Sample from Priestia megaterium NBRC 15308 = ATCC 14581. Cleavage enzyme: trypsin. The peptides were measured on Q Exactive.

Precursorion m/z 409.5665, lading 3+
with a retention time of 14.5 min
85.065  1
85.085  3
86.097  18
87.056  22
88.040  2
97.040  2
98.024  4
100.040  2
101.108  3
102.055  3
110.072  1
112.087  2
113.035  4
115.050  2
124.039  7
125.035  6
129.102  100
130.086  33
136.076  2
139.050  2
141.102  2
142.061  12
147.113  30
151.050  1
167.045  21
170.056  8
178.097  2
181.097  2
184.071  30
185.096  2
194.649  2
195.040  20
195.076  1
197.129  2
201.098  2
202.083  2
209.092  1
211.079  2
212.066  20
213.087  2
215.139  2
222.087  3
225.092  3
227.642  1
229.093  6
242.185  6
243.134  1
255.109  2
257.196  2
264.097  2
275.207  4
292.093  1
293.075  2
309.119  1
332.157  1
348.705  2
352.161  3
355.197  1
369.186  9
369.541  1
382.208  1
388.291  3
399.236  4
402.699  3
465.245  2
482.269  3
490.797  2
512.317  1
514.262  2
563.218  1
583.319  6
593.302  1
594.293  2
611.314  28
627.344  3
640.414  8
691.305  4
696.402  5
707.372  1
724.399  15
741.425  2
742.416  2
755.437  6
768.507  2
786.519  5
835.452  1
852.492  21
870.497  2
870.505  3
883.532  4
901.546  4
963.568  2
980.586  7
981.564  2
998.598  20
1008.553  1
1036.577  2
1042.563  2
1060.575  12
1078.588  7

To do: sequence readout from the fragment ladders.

The neutral mass calculated from the precursor m/z 409.5665 and charge 3+ is 1225.678 Da.

y series from the C-terminal end, starting value H2O + H+ (19.018):
y1 147.113: +128.095 = K
y2 275.207: +128.094 = K
y3 388.291: +113.084 = L/I
y(n) 786.519: +398.228 = an unassigned stretch
y(n) 901.546: +115.027 = D
y(n) 998.598: +97.052 = P
Step from the final y ion to the whole peptide (MH+): 228.09 = a gap, perhaps M + P, or N + N

So far the sequence reads [228.09 Da]PD[398.228 Da]LKK, with masses in place of the unread parts. Mass does not tell L from I, so L stands for either.

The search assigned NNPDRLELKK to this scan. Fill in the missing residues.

- NN: calculated 228.086, observed 228.09
- RLE: calculated 398.228, observed 398.228
Calculated mass 1225.678 Da; observed 1225.678 Da.

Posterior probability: 99%
Assignments: y1 147.113, y2 275.207, y3 388.291, y3++ 194.649, y6 786.519, y7 901.546, y8 998.598, b2 229.093, y1-H2O 129.102, y1-NH3 130.086, y2-H2O 257.196, y6-H2O 768.507, y7-H2O 883.532, y8-H2O 980.586, y8-NH3 981.564, y8-H2O++ 490.797, b2-H2O 211.079, b2-NH3 212.066, b3-NH3 309.119, a1 87.056, a2 201.098, internal-PDR 369.186, internal-RLE 399.236, internal-PDRL 482.269, internal-RLEL 512.317, internal-DRLE 514.262, internal-PDRLE 611.314, internal-PDRLEL 724.399, immonium L/I 86.097, immonium D 88.040, immonium K 101.108, immonium E 102.055, immonium R-NH3 112.087